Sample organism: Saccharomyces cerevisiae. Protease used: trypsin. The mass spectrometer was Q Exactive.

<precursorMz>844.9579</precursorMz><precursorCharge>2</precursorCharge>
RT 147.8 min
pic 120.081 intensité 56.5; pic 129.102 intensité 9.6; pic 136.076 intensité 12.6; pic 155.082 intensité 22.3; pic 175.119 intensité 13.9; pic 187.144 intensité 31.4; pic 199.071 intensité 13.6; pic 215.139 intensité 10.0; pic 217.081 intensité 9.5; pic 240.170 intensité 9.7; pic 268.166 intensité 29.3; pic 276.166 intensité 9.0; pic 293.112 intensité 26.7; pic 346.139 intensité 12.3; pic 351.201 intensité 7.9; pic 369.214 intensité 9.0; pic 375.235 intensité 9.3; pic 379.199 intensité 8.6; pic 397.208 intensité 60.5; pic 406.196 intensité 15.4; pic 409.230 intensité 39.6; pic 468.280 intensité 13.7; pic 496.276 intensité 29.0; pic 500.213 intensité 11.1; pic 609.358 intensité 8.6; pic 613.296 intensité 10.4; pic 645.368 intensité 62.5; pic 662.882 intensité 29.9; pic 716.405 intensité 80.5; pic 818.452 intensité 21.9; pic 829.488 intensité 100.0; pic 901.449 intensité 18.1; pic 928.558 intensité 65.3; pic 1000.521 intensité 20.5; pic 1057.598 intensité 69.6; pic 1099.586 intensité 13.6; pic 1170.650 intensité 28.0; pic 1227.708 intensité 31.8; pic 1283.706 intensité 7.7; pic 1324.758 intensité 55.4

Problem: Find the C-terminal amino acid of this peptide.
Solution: Arginine, i.e. R.

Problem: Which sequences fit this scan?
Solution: YELIAVVTYIDPHR (prob. 95%)

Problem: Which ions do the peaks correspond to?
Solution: 409.230: y3, 293.112: b2, 1000.521: y8, 901.449: y7, 406.196: b3, 175.119: y1, 1099.586: y9, 136.076: imm Y, 1283.706: y11
Apparently also in the isolation window: ESFPGLEVIAGNVVTR, charge 2, m/z 844.45; its peaks: 217.081: b2, 276.166: y2, 375.235: y3, 645.368: y6, 716.405: y7, 829.488: y8, 928.558: y9, 1057.598: y10, 1227.708: y12, 1324.758: y13